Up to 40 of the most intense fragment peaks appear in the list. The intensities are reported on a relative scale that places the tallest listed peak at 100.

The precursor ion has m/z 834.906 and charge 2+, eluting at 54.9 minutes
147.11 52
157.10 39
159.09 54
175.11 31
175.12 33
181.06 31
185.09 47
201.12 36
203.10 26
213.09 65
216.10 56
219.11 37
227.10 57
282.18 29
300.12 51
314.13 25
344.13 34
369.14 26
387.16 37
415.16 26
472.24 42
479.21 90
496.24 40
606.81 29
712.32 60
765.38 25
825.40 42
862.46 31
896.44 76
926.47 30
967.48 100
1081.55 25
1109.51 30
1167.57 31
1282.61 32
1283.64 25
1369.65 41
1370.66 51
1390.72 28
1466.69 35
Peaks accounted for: no assignments
Candidate: unknown

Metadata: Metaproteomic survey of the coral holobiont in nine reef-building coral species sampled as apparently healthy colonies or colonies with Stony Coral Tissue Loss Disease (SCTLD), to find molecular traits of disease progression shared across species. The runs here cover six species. Experimental condition: organism: Pseudodiploria clivosa; material: coral nubbin (tissue with skeleton). Protein digestion was performed with trypsin. Acquisition was done on Orbitrap Fusion Lumos.